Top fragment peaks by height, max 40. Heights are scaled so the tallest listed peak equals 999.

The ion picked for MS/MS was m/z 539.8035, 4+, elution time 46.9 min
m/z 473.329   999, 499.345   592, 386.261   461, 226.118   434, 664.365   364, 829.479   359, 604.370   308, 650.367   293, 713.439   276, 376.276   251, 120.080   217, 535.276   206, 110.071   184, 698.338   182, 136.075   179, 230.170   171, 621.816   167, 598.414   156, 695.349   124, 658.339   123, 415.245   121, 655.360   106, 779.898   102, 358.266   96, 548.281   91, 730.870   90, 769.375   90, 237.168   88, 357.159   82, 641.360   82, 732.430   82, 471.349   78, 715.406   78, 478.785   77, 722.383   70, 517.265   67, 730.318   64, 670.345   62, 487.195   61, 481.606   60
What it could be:
1. GVIVDK[TMT6plex]DFSHPQMPK[TMT6plex] (0.99)
Chemical formula: C92[13C]8H160N22[15N]2O26S; Error: -0.8 ppm; Share of listed intensity explained: 55%; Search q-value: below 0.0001; Organism: Homo sapiens; Order not fixed by the main ion series: G1-K6, F8-H10
Identified fragments: y1 376.276; y2 473.329; y2^2 237.168; y3 604.370; y4 732.430; y5 829.479; y5^2 415.245; y9^2 658.339; b7^2 478.785; b10^2 664.365; y1-H2O 358.266; y4-NH3 715.406; b10-H2O^2 655.360; int(PQ) 226.118; int(PQM) 357.159; int(DFSH) 487.195; imm(H) 110.071; imm(F) 120.080; intact tag 230.170

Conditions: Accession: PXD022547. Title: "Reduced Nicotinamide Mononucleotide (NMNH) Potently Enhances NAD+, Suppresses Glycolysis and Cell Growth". The sample derives from Homo sapiens. Sample conditions: material: cultured cells. Protease for the digest: trypsin. Acquisition: HCD on Orbitrap Fusion Lumos.